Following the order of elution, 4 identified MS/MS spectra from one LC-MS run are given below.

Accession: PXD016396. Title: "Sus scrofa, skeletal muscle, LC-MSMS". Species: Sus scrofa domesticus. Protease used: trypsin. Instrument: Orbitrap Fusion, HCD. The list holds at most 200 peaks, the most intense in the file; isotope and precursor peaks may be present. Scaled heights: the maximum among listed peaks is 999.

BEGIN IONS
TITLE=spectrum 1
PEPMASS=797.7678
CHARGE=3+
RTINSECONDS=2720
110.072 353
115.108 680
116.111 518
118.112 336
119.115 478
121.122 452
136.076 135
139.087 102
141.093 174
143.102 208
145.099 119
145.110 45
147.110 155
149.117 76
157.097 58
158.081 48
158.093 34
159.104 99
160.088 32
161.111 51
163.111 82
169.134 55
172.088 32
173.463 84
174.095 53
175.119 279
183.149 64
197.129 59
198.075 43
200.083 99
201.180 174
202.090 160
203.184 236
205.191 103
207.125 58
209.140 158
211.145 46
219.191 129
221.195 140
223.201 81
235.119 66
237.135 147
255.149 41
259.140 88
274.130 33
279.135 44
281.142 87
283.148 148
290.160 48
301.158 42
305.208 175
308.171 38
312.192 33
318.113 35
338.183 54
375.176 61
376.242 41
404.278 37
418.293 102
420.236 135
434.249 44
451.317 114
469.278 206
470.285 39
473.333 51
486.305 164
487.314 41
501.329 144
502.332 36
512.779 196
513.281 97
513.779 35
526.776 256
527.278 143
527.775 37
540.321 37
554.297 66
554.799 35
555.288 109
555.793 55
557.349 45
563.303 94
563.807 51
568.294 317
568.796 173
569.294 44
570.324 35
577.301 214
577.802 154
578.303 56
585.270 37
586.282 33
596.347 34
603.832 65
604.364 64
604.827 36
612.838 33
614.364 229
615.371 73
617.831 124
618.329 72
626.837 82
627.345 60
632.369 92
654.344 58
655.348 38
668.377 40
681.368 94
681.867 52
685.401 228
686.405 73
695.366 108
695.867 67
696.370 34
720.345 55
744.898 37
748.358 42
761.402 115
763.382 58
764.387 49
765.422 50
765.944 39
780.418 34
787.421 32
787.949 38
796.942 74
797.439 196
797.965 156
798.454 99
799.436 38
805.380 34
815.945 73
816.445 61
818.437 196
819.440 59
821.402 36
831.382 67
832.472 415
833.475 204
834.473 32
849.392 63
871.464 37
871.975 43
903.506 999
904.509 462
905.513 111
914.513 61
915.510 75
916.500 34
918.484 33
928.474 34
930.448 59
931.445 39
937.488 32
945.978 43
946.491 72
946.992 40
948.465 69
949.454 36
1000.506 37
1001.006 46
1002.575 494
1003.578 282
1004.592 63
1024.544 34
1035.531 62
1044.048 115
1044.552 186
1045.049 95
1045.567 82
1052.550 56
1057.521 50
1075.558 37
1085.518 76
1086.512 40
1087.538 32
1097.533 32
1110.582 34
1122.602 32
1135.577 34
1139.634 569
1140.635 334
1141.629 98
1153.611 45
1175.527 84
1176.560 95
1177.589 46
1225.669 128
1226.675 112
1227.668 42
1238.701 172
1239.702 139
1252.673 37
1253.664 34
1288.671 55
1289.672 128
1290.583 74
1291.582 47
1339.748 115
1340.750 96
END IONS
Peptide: [iTRAQ8plex]-PVMEGPHTVHVAFAGAPITR
Confidence: 99%
Alternative assignments: none close
Elemental formula: C101[13C]7H171N30[15N]O28S | Calculated mass: 2390.2836 Da | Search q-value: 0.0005 | Precursor neutral mass: 2390.282 Da
Peak labels: 110.072: imm H; 115.108: reporter; 116.111: reporter; 118.112: reporter; 119.115: reporter; 121.122: reporter; 158.093: y1-NH3; 175.119: y1; 183.149: internal-PI-CO; 207.125: internal-PH-CO; 209.140: internal-VH-CO; 211.145: internal-PI; 235.119: internal-PH; 237.135: internal-VH; 259.140: y2-NH3; 308.171: internal-HVA; 312.192: internal-PIT; 318.113: internal-MEG; 338.183: internal-HTV; 469.278: y4-NH3; 470.285: y4-NH3 13C; 473.333: a2; 486.305: y4; 501.329: b2; 502.332: b2 13C; 526.776: b7++; 527.278: b7++ 13C; 527.775: b7++ 13C2; 540.321: y5-NH3; 568.294: b8-H2O++; 568.796: b8-H2O++ 13C; 569.294: b8-H2O++ 13C2; 570.324: y11++; 577.301: b8++; 577.802: b8++ 13C; 578.303: b8++ 13C2; 596.347: y6-H2O; 614.364: y6; 615.371: y6 13C; 617.831: b9-H2O++; 618.329: b9-H2O++ 13C; 626.837: b9++; 632.369: b3; 668.377: y7-NH3; 685.401: y7; 686.405: y7 13C; 695.366: b10++; 695.867: b10++ 13C; 696.370: b10++ 13C2; 744.898: b11++; 780.418: b12++; 815.945: y16++; 816.445: y16++ 13C; 818.437: b5; 819.440: b5 13C; 832.472: y8; 833.475: y8 13C; 834.473: y8 13C2; 871.464: y17-H2O++; 903.506: y9; 904.509: y9 13C; 905.513: y9 13C2; 945.978: y18++; 1002.575: y10; 1003.578: y10 13C; 1052.550: b7; 1122.602: y11-NH3; 1135.577: b8-H2O; 1139.634: y11; 1140.635: y11 13C; 1141.629: y11 13C2; 1153.611: b8; 1238.701: y12; 1239.702: y12 13C; 1252.673: b9; 1339.748: y13; 1340.750: y13 13C

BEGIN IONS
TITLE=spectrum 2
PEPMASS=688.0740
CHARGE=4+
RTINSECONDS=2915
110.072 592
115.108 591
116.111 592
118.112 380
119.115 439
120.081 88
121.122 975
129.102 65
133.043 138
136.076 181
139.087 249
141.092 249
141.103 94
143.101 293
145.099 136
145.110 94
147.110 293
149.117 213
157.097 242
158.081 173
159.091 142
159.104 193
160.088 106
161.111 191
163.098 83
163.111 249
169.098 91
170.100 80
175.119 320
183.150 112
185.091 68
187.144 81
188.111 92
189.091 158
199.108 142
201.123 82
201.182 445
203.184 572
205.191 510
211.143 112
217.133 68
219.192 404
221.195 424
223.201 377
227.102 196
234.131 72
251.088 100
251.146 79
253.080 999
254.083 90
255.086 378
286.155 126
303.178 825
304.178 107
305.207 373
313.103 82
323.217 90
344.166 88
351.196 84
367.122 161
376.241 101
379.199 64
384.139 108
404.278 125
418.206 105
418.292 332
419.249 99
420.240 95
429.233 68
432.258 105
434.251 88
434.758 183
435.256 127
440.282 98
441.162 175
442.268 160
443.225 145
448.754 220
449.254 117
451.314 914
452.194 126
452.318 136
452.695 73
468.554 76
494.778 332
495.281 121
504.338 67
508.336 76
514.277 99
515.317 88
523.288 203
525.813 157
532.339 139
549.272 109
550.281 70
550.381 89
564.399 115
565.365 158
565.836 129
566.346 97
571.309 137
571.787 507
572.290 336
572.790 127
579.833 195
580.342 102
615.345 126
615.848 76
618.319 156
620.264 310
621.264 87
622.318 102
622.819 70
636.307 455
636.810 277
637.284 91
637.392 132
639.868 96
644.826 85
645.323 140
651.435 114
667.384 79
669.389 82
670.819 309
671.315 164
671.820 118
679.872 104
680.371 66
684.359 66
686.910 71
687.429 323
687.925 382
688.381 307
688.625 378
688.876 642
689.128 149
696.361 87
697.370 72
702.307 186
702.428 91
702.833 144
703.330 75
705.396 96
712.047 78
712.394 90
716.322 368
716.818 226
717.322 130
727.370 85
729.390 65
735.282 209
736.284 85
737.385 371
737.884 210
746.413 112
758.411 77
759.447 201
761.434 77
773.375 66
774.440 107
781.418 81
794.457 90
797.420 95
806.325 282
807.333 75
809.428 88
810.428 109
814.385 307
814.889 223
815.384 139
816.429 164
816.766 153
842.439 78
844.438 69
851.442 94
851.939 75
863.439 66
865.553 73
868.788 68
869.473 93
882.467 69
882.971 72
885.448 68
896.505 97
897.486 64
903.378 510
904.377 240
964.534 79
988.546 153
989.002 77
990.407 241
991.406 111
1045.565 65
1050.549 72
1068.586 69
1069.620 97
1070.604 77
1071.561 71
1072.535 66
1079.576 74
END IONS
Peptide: [iTRAQ8plex]-LFHGHMDEC[Carbamidomethyl]LTISPADSDDQR isolated at M+1
Confidence: 99%
Alternative assignments: none close
Elemental formula: C108[13C]7H178N33[15N]O40S2 | Calculated mass: 2747.2586 Da | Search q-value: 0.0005 | Precursor neutral mass: 2748.267 Da (M+1 peak)
Peak labels: 110.072: imm H; 115.108: reporter; 116.111: reporter; 118.112: reporter; 119.115: reporter; 121.122: reporter; 133.043: imm C(cam); 175.119: y1; 286.155: y2-NH3; 303.178: y2; 304.178: y2 13C; 418.206: y3; 418.292: b1; 448.754: b5++; 449.254: b5++ 13C; 452.194: y8++; 452.695: y8++ 13C; 514.277: b6++; 549.272: b11+++; 565.365: b2; 571.787: b7++; 572.290: b7++ 13C; 572.790: b7++ 13C2; 620.264: y5; 621.264: y5 13C; 636.307: b8++; 636.810: b8++ 13C; 702.428: b3; 716.322: b9++; 716.818: b9++ 13C; 717.322: b9++ 13C2; 735.282: y6; 736.284: y6 13C; 759.447: b4; 806.325: y7; 807.333: y7 13C; 814.385: b11-H2O++; 814.889: b11-H2O++ 13C; 815.384: b11-H2O++ 13C2; 896.505: b5; 903.378: y8; 904.377: y8 13C; 990.407: y9; 991.406: y9 13C

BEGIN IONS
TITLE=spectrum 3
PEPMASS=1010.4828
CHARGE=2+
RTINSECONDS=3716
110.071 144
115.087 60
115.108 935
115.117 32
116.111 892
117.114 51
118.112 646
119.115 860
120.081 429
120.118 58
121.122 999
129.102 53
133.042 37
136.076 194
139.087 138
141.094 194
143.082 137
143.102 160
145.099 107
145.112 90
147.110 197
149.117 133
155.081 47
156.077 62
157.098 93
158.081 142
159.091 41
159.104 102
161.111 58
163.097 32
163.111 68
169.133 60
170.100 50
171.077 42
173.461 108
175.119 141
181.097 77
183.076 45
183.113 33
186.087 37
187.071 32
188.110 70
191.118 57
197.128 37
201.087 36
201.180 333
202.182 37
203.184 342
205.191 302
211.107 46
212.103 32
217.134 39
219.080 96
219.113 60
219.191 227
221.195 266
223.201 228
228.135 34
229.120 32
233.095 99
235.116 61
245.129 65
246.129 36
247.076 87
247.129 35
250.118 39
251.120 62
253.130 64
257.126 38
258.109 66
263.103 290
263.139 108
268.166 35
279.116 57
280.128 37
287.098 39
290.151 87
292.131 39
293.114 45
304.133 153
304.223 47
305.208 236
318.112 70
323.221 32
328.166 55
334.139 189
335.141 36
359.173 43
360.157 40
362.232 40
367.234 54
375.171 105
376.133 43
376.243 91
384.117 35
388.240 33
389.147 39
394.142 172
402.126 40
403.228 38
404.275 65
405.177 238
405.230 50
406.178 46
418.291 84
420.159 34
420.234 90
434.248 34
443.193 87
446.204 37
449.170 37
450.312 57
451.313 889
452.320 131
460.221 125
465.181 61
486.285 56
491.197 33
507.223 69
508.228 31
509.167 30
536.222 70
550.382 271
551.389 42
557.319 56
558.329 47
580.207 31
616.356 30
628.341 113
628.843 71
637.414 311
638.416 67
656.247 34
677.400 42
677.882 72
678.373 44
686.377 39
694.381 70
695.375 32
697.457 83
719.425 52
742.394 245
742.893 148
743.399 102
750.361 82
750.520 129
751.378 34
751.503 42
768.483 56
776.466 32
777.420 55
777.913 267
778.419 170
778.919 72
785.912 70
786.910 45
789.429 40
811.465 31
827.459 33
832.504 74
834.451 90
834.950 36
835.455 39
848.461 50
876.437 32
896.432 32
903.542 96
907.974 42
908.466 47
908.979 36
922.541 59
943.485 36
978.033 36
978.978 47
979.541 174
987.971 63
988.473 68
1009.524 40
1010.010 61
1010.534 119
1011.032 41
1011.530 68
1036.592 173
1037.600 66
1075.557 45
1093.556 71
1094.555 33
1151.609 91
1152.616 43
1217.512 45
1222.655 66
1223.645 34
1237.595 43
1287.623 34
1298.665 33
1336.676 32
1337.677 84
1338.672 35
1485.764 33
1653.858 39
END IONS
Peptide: AAFDMFDADGGGDISVK[iTRAQ8plex]
Confidence: 99%
Alternative assignments: none close
Elemental formula: C81[13C]7H134N21[15N]O30S | Calculated mass: 2018.9562 Da | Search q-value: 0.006 | Precursor neutral mass: 2018.951 Da
Peak labels: 115.108: reporter; 115.117: reporter; 116.111: reporter; 117.114: reporter; 118.112: reporter; 119.115: reporter; 120.118: reporter; 121.122: reporter; 143.082: b2; 287.098: internal-DGGG; 290.151: b3; 334.139: internal-AFD; 335.141: internal-AFD 13C; 394.142: internal-FDM; 405.177: b4; 406.178: b4 13C; 451.313: y1; 452.320: y1 13C; 465.181: internal-AFDM; 509.167: internal-DMFD; 536.222: b5; 550.382: y2; 551.389: y2 13C; 637.414: y3; 638.416: y3 13C; 922.541: y6; 1036.592: y8; 1037.600: y8 13C; 1151.609: y9; 1152.616: y9 13C; 1222.655: y10; 1337.677: y11; 1338.672: y11 13C

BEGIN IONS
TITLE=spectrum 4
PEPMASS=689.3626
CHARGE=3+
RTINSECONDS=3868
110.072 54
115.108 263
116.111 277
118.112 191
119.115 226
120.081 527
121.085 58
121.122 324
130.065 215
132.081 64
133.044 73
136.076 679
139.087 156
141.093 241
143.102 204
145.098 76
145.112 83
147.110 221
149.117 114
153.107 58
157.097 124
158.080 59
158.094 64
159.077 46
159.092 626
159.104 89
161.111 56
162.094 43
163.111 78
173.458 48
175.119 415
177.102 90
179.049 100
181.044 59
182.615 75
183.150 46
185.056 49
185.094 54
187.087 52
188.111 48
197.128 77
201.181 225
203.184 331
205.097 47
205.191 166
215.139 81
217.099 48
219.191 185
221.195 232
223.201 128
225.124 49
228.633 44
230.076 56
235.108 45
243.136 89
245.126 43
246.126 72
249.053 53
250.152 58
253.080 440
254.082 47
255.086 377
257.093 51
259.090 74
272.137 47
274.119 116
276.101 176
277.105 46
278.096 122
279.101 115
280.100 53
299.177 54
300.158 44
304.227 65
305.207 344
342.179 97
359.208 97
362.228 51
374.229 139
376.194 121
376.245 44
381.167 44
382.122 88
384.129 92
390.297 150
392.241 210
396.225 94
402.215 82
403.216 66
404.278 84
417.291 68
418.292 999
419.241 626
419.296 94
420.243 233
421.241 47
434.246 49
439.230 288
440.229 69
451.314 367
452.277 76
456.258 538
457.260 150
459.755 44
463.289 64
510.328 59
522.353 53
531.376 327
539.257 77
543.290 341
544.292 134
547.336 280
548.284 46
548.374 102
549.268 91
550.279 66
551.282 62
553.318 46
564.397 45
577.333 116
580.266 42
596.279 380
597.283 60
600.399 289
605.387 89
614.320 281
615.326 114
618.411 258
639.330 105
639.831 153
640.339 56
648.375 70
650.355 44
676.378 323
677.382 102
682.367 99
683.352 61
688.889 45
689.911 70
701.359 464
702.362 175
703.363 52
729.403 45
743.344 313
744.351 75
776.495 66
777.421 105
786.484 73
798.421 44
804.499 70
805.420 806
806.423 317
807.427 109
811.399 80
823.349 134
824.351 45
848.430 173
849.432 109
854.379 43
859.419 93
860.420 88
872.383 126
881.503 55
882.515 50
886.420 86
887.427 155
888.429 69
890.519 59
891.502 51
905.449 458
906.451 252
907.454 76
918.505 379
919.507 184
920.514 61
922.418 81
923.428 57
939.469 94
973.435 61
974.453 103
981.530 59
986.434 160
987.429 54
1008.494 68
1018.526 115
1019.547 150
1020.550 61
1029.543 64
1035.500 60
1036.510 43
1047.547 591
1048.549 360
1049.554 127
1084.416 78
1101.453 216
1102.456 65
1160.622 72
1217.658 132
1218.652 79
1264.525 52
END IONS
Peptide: [iTRAQ8plex]-LEEELELGFSASPPSR isolated at M+1
Confidence: 99%
Alternative assignments: none close
Elemental formula: C84[13C]7H145N22[15N]O31 | Calculated mass: 2064.0682 Da | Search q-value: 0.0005 | Precursor neutral mass: 2065.066 Da (M+1 peak)
Peak labels: 115.108: reporter; 116.111: reporter; 118.112: reporter; 119.115: reporter; 121.122: reporter; 158.094: y1-NH3; 175.119: y1; 228.633: y4++; 245.126: y2-NH3; 342.179: y3-NH3; 359.208: y3; 390.297: a1; 418.292: b1; 419.296: b1 13C; 439.230: y4-NH3; 456.258: y4; 457.260: y4 13C; 543.290: y5; 544.292: y5 13C; 547.336: b2; 614.320: y6; 615.326: y6 13C; 648.375: a3; 676.378: b3; 677.382: b3 13C; 683.352: precursor-NH3+++; 701.359: y7; 702.362: y7 13C; 703.363: y7 13C2; 805.420: b4; 806.423: b4 13C; 807.427: b4 13C2; 848.430: y8; 849.432: y8 13C; 887.427: y9-H2O; 888.429: y9-H2O 13C; 905.449: y9; 906.451: y9 13C; 907.454: y9 13C2; 918.505: b5; 919.507: b5 13C; 920.514: b5 13C2; 1018.526: y10; 1019.547: a6; 1020.550: a6 13C; 1029.543: b6-H2O; 1047.547: b6; 1048.549: b6 13C; 1049.554: b6 13C2; 1160.622: b7; 1217.658: b8; 1218.652: b8 13C